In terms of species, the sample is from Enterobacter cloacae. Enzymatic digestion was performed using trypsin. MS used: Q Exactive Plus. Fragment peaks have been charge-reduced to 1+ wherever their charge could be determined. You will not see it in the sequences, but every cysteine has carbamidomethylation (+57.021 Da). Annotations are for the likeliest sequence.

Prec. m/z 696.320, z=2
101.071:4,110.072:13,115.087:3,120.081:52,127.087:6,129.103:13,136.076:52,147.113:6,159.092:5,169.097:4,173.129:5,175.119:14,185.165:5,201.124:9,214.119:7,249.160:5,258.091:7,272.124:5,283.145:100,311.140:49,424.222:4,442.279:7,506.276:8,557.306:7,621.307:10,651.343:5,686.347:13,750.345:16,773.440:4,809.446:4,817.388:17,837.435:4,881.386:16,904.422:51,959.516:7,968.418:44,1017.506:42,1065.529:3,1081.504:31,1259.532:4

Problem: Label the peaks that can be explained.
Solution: a2 283.145; immonium F 120.081; immonium Y 136.076; y8-CH4SO 904.422; b2 311.140; y8 968.418; y9-CH4SO 1017.506; y9 1081.504; y7-CH4SO 817.388; y7 881.386; y6 750.345; y1 175.119; y6-CH4SO 686.347; y5 621.307; internal LS 201.124; y4 506.276; y5-CH4SO 557.306; y4-CH4SO 442.279; internal LS-CO 173.129; b3 424.222

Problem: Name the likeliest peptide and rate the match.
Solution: FYLSMEDALM[Oxidation]R - very strong

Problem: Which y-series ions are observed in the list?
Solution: y1, y4, y5, y6, y7, y8 and y9.

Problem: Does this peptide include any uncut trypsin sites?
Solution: There are none.

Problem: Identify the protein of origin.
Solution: Protein translocase subunit SecA (secA, A0A6S5JML9), residues 586 to 596.